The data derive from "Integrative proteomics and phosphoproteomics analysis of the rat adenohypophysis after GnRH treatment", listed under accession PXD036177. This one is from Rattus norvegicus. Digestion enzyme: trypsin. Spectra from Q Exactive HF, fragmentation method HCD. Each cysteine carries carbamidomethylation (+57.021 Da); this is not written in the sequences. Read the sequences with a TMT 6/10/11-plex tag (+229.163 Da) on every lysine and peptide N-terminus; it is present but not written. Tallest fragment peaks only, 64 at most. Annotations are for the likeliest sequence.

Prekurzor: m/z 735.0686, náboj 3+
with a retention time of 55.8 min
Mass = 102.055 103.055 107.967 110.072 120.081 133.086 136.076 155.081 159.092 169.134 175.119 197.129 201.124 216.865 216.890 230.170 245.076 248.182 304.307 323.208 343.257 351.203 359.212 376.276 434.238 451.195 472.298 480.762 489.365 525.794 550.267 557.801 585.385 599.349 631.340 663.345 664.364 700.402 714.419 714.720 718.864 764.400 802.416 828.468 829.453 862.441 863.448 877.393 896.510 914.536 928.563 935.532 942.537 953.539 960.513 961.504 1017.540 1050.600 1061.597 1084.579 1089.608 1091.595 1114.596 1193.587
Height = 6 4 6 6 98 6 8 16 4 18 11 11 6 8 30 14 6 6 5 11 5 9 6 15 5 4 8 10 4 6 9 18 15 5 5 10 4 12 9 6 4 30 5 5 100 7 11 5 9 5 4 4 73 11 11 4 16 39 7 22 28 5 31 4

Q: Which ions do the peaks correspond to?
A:
ion	m/z
y1	175.119
y3	451.195
y4	550.267
y5	663.345
y6	764.400
y8	960.513
y8^2	480.762
y9	1017.540
y10	1114.596
y10^2	557.801
y11^2	631.340
b1	359.212
b2	472.298
b3	585.385
b4	714.419
b5	829.453
b6	942.537
b7	1089.608
y5-CH4SO	599.349
y6-CH4SO	700.402
y9-CH4SO	953.539
y10-CH4SO	1050.600
a6	914.536
internal-PG	155.081
internal-PV-CO	169.134
internal-PV	197.129
internal-VT	201.124
internal-ED	245.076
internal-PGPV	351.203
imm(E)	102.055
imm(F)	120.081
tag ion	230.170

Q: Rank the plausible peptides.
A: ELLEDLFPGPVTLVM[+15.9949]ER
How sure: 99%

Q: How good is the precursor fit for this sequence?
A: The calculated value is m/z 735.0676, and the resulting error is +1.4 ppm.